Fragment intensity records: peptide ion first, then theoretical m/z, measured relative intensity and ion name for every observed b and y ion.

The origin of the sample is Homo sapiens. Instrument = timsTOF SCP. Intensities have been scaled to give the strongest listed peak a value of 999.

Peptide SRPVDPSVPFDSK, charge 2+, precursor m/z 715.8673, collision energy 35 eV
349.172 999 y3
440.262 569 b4
555.289 989 b5
593.293 300 y5
739.373 809 b7
838.442 669 b8
876.446 729 y8
1187.594 230 y11
1197.590 919 b11
1284.622 420 b12

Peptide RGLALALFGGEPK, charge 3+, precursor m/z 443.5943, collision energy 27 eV
244.166 409 y2
317.663 624 y6++
327.214 312 b3
373.208 712 y3
398.251 999 b4
409.724 44 y8++
430.230 424 y4
487.251 804 y5
511.335 692 b5
582.372 911 b6
634.320 492 y6
695.456 434 b7
747.404 370 y7
818.441 443 y8
842.525 531 b8
956.568 463 b10

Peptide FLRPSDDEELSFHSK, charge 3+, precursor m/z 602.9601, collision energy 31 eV
371.204 683 y3
417.261 973 b3
480.725 589 b8++
518.272 897 y4
605.304 376 y5
695.810 914 y12++
716.373 461 b6
718.388 948 y6
830.402 999 y14++
831.400 965 b7
847.431 504 y7
960.442 563 b8
1089.485 111 b9
1091.500 282 y9

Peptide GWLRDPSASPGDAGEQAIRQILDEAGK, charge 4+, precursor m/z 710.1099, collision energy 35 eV
404.214 863 y4
607.349 102 y11++
628.320 381 b5
671.378 195 y12++
684.321 364 b14++
764.410 813 y14++
857.442 576 y16++
873.468 423 y8
883.442 660 b8
934.479 999 y18++
970.474 483 b9

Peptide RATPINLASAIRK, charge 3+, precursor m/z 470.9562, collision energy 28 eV
287.687 925 y5++
323.206 811 y6++
329.193 302 b3
416.298 523 y3
487.335 771 y4
539.330 959 b5
574.367 999 y5
645.404 992 y6
653.373 617 b6
758.488 362 y7
766.457 577 b7
872.531 530 y8

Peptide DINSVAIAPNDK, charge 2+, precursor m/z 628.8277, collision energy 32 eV
229.118 82 b2
262.140 109 y2
343.161 150 b3
376.183 235 y3
430.193 332 b4
473.235 834 y4
529.262 135 b5
544.273 529 y5
600.299 240 b6
657.357 441 y6
713.383 144 b7
728.394 999 y7
784.420 134 b8
827.462 144 y8
914.494 179 y9
1028.537 138 y10

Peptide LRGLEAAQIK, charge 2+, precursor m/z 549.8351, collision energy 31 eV
260.197 568 y2
270.192 586 b2
388.255 592 y3
459.293 497 y4
530.330 335 y5
569.341 999 b5
640.378 233 b6
711.415 622 b7
772.456 227 y7
829.478 299 y8
839.473 790 b8
952.557 287 b9

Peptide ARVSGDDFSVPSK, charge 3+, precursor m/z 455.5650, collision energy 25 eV
331.198 999 y3
332.687 355 y6++
430.266 103 y4
468.215 523 b9++
471.267 350 b5
517.298 686 y5
586.294 425 b6
647.325 411 y12++
664.366 369 y6
701.321 668 b7
779.393 42 y7
848.390 271 b8
935.422 308 b9